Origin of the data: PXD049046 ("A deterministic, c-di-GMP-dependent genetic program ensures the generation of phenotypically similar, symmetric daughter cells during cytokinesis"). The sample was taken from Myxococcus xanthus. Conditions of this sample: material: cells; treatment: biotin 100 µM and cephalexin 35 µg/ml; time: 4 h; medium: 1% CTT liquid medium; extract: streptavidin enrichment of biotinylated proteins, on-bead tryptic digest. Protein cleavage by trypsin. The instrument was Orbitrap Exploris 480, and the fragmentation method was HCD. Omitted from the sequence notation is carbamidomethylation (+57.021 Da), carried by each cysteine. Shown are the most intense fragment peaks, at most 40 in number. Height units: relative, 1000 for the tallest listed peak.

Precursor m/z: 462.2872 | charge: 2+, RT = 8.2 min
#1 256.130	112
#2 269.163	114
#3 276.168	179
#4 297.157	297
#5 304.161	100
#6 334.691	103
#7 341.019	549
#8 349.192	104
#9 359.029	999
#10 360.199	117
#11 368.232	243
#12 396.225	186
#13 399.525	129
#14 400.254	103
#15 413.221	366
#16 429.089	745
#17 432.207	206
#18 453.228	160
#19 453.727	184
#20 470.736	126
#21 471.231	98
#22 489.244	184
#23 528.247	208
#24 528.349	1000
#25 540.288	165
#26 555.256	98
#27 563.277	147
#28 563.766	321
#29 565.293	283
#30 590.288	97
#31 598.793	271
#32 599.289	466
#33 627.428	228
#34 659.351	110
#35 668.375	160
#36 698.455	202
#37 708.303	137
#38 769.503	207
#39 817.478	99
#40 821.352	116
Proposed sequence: GPVAAGPVKK
Confidence: weak
Other possibilities: none
What each peak is:
#1 256.130	112 <?>
#2 269.163	114 <?>
#3 276.168	179 <?>
#4 297.157	297 <?>
#5 304.161	100 <?>
#6 334.691	103 <?>
#7 341.019	549 <?>
#8 349.192	104 <?>
#9 359.029	999 <?>
#10 360.199	117 <?>
#11 368.232	243 <a5>
#12 396.225	186 <b5>
#13 399.525	129 <?>
#14 400.254	103 <?>
#15 413.221	366 <?>
#16 429.089	745 <?>
#17 432.207	206 <?>
#18 453.228	160 <?>
#19 453.727	184 <?>
#20 470.736	126 <?>
#21 471.231	98 <?>
#22 489.244	184 <?>
#23 528.247	208 <?>
#24 528.349	1000 <y5>
#25 540.288	165 <?>
#26 555.256	98 <?>
#27 563.277	147 <?>
#28 563.766	321 <?>
#29 565.293	283 <?>
#30 590.288	97 <?>
#31 598.793	271 <?>
#32 599.289	466 <?>
#33 627.428	228 <?>
#34 659.351	110 <?>
#35 668.375	160 <?>
#36 698.455	202 <?>
#37 708.303	137 <?>
#38 769.503	207 <y8>
#39 817.478	99 <?>
#40 821.352	116 <?>